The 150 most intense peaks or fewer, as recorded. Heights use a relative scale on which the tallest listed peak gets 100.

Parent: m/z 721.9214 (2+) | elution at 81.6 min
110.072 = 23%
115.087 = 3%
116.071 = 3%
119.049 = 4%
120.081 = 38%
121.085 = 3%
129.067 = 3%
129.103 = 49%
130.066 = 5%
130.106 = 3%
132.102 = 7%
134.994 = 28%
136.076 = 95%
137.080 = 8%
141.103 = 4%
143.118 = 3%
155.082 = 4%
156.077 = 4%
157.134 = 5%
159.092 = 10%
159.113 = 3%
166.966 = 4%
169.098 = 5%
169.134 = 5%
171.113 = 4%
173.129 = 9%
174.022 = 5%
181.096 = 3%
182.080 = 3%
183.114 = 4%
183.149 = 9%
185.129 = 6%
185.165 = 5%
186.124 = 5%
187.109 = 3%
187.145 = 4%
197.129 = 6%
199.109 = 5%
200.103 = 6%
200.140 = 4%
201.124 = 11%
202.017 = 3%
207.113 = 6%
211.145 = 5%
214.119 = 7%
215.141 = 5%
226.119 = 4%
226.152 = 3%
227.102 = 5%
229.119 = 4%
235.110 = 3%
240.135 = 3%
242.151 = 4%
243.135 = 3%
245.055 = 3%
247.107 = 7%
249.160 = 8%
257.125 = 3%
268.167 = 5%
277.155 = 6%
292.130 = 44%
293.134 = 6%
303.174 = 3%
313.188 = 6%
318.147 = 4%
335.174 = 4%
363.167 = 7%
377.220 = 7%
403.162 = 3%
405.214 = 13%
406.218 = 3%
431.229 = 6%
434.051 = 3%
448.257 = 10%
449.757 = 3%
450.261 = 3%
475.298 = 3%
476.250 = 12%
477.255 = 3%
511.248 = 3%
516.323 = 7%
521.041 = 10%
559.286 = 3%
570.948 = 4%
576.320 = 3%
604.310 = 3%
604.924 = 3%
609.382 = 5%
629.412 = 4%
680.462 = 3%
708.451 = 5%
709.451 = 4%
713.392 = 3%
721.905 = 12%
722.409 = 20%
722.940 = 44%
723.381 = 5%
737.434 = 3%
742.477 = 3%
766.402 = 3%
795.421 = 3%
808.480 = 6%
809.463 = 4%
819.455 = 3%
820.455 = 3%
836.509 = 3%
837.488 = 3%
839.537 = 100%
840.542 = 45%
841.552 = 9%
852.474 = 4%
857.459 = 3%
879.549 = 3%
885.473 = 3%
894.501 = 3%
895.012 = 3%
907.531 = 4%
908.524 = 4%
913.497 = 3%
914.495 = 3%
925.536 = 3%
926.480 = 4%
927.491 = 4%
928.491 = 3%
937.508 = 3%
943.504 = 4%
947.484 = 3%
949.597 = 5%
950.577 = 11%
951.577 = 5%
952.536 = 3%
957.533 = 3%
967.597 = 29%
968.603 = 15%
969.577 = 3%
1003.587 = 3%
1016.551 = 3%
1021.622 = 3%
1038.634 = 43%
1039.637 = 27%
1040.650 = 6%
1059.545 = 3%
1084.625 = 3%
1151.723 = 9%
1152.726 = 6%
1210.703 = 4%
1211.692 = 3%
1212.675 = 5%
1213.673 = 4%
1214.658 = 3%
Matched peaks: 132.102: y1 | 742.477: y6 | 839.537: y7 | 967.597: y8 | 1038.634: y9 | 1151.723: y10 | 129.067: b2 | 292.130: b3 | 405.214: b4 | 476.250: b5 | 604.310: b6 | 1212.675: b11 | 950.577: y8-NH3 | 475.298: y8-H2O^2+ | 377.220: a4 | 448.257: a5 | 157.134: int LA-CO | 183.149: int PL-CO | 185.129: int LA | 200.103: int AQ | 201.124: int EV-CO | 207.113: int AY-CO | 211.145: int PL | 226.119: int QP | 229.119: int EV | 235.110: int AY | 249.160: int YL-CO | 277.155: int YL | 313.188: int LAQ | 136.076: Imm-Y | 137.080: Imm-Y isotope | 293.134: b3 isotope | 406.218: b4 isotope | 477.255: b5 isotope | 840.542: y7 isotope | 841.552: y7 2nd isotope | 951.577: y8-NH3 isotope | 968.603: y8 isotope | 1039.637: y9 isotope | 1152.726: y10 isotope | 1213.673: b11 isotope
Possible peptides:
* GAYLAQPLLREVL (prob. 99%)
Mods: none; Molecular formula: C67H111N17O18; Precursor error: -0.7 ppm; Intensity explained: 50%; Backbone bonds with an ion: 8 of 12; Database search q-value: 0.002

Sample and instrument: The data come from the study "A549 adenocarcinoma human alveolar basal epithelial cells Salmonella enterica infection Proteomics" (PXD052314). Organisms in this study: Escherichia coli and Homo sapiens. Recorded for this sample: strain: A549; material: cells. No protease was used to prepare these peptides. Instrument: Orbitrap Exploris 480; fragmentation: HCD.